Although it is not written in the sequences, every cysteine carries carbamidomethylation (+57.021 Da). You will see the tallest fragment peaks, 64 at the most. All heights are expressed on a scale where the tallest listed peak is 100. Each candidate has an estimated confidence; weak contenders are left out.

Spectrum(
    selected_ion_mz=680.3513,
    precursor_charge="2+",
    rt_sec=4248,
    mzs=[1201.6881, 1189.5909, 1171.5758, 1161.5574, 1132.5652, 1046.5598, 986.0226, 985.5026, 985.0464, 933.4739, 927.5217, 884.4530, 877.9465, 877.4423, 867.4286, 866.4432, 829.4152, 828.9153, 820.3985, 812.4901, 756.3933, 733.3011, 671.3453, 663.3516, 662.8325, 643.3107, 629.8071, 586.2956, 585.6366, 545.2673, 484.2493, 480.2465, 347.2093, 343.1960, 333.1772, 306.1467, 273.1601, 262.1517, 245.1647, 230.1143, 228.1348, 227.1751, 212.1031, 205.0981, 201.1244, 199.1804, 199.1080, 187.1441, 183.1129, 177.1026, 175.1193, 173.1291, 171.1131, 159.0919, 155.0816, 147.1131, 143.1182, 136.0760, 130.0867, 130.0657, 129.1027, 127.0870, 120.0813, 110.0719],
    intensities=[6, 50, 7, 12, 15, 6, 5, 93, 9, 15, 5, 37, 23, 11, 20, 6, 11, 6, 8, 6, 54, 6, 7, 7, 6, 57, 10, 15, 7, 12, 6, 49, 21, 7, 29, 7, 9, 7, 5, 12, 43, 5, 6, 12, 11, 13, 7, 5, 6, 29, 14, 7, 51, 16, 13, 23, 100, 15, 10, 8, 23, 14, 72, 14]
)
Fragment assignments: 147.1131 [y1], 333.1772 [y3], 480.2465 [y4], 643.3107 [y5], 756.3933 [y6], 884.4530 [y7], 985.5026 [y8], 1132.5652 [y9], 1189.5909 [y10], 171.1131 [b2], 228.1348 [b3], 129.1027 [y1-H2O], 130.0867 [y1-NH3], 866.4432 [y7-H2O], 867.4286 [y7-NH3], 484.2493 [y8-H2O++], 1171.5758 [y10-H2O], 586.2956 [b6-H2O], 143.1182 [a2], 671.3453 [precursor-H2O++], 177.1026 [int(GF-CO)], 205.0981 [int(GF)], 212.1031 [int(TQ-H2O)], 230.1143 [int(TQ)], 306.1467 [int(GFT)], 343.1960 [int(TQL)], 120.0813 [immonium F], 136.0760 [immonium Y]
Call: GLGFTQLYFGEK (99%)
PTMs: none; Monoisotopic mass: 1358.6871 Da; Precursor error: +0.7 ppm; Matched intensity: 71%; Backbone bonds with an ion: 9 of 11; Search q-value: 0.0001

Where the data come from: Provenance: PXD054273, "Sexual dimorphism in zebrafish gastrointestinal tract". organism=Danio rerio. The sample: material: gastrointestinal tract. Proteins were proteolysed with trypsin. Instrument: Q Exactive HF, HCD.